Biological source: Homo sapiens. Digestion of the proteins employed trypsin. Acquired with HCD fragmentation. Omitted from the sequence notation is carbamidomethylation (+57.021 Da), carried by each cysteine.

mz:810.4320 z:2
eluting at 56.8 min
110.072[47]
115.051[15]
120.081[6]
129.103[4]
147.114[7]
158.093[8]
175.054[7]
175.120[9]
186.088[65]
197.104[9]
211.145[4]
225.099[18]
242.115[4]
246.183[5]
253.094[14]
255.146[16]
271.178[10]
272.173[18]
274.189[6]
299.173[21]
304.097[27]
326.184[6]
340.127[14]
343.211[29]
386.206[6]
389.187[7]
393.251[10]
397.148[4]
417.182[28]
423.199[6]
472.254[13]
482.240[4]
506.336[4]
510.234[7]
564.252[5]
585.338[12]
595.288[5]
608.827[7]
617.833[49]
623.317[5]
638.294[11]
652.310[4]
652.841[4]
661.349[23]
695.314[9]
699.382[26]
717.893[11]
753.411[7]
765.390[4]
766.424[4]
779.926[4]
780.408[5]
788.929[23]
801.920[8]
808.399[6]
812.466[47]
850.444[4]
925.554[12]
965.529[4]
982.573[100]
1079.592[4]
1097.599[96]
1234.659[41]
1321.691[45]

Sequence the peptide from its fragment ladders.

At charge 2+, a precursor m/z of 810.4320 gives a neutral mass of 1618.849 Da.

From the C-terminus, the y series, with water plus one proton (19.018) as its origin:
y1 175.120: +156.102 = R
y2 272.173: +97.053 = P
y3 343.211: +71.038 = A
y4 472.254: +129.043 = E
y5 585.338: +113.084 = L/I
y6 699.382: +114.044 = N
y7 812.466: +113.084 = L/I
y8 925.554: +113.088 = L/I
y9 982.573: +57.019 = G
y10 1097.599: +115.026 = D
y11 1234.659: +137.060 = H
y12 1321.691: +87.032 = S
Delta (MH+ - last y): 298.17 = a gap, not read here

Take a proton (1.007) as the start and read the b series from the N-terminus:
b(n) 115.051: +114.044 = possibly N, or G + G
b(n) 186.088: +71.037 = A
b(n) 299.173: +113.085 = L/I
b(n) 386.206: +87.033 = S
b(n) 638.294: +252.088 = a gap, perhaps D + H
b(n) 695.314: +57.020 = G
b(n) 808.399: +113.085 = L/I

These steps get as far as <gap 114.044>ALSHDGLLNLEAPR, leaving the gaps open. I and L are not distinguished.

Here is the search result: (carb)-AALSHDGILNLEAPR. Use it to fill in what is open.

- (carb)-A: calculated 114.043, observed 114.044
Calculated mass 1618.843 Da; observed 1618.849 Da.

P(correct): 0.99
Labelled peaks: 110.072 [H immonium] | 115.051 [b1] | 158.093 [a2] | 175.120 [y1] | 186.088 [b2] | 197.104 [internal SH-CO] | 225.099 [internal SH] | 253.094 [internal HD] | 255.146 [y2-NH3] | 271.178 [a3] | 272.173 [y2] | 299.173 [b3] | 326.184 [y3-NH3] | 340.127 [internal SHD] | 343.211 [y3] | 386.206 [b4] | 397.148 [internal SHDG] | 423.199 [internal HDGI] | 472.254 [y4] | 585.338 [y5] | 608.827 [y11-H2O^2+] | 617.833 [y11^2+] | 638.294 [b6] | 652.841 [y12-NH3^2+] | 661.349 [y12^2+] | 695.314 [b7] | 699.382 [y6] | 717.893 [y13^2+] | 753.411 [y14^2+] | 780.408 [a8] | 801.920 [parent-NH3^2+] | 808.399 [b8] | 812.466 [y7] | 925.554 [y8] | 982.573 [y9] | 1079.592 [y10-H2O] | 1097.599 [y10] | 1234.659 [y11] | 1321.691 [y12]